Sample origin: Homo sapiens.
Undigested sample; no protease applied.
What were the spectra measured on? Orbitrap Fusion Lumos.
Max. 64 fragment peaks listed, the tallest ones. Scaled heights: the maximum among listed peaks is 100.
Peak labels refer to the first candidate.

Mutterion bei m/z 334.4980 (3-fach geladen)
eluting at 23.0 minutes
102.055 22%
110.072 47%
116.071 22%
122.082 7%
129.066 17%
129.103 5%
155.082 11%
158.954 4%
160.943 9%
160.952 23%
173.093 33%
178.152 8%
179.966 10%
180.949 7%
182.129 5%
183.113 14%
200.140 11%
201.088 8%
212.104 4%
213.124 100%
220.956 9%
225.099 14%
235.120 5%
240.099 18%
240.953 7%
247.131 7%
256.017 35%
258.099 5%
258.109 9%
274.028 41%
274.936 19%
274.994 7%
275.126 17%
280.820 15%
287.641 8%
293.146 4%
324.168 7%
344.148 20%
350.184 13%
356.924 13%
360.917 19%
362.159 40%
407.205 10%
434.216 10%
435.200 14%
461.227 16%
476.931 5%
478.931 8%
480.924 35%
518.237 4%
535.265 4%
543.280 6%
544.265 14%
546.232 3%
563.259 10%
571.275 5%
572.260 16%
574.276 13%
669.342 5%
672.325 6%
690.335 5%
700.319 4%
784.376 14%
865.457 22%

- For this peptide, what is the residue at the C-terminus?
  Proline (P)

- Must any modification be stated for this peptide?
  No modification to report.

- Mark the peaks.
  y1 116.07, y2 213.12, y3 350.18, y5 574.28, y5²⁺ 287.64, b2 201.09, y7-NH3 784.38, b8-NH3²⁺ 435.20, a2 173.09, internal-VSH 324.17, internal-SHH-H2O 344.15, internal-SHH 362.16, internal-VSHH 461.23, immonium E 102.06, immonium H 110.07

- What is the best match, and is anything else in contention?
  1. AEQVSHHPP, very strong

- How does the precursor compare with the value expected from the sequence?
  Against the calculated m/z of 334.4982, the error is -0.5 ppm.

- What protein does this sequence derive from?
  Oxysterol-binding protein-related protein 11 (OSBPL11, Q9BXB4), residues 506 to 514; it is shared, with other genes numbering 4.

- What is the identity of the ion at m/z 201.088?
  You are looking at b2 at m/z 201.088, which corresponds to the first 2 residues (AE), charge 1+.

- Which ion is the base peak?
  m/z 213.124 is labelled y2, which refers to the last 2 residues (PP), charge 1+.